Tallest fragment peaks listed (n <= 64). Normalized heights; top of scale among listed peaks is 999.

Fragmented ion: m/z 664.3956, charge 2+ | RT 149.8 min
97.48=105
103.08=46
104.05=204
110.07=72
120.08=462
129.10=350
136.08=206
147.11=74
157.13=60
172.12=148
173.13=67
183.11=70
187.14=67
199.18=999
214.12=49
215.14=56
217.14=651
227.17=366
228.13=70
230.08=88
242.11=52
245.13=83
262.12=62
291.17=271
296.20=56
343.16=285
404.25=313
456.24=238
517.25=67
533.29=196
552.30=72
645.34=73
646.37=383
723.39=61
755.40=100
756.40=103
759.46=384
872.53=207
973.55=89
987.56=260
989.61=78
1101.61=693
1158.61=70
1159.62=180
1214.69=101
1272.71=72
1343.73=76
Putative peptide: ILNDLLLEIGSK
Estimated confidence: confident
Formula: C60H106N14O19 | Theoretical neutral mass: 1326.7759 Da | Explained intensity: 61% | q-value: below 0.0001 | Organism: Saccharomyces cerevisiae | Observed mass: 1326.777 Da
Peak identities:
- y1-H2O, 129.10
- y1, 147.11
- a2, 199.18
- b2, 227.17
- internal LN, 228.13
- internal ND, 230.08
- y3, 291.17
- internal LND, 343.16
- y4, 404.25
- b4, 456.24
- y5, 533.29
- b5-NH3, 552.30
- y6, 646.37
- y7, 759.46
- y8, 872.53
- y9, 987.56
- y10, 1101.61
- y11, 1214.69

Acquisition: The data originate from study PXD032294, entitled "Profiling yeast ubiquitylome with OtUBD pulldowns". Sample from Saccharomyces cerevisiae. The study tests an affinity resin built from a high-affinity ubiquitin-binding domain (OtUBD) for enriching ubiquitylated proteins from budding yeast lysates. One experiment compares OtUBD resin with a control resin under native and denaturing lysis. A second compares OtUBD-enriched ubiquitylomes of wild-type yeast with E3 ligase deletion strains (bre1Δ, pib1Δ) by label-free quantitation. Sample conditions: material: whole cell lysate, affinity pulldown eluate; medium: YPD; time: mid-exponential phase. Protein cleavage by trypsin. Instrument of acquisition: Q Exactive.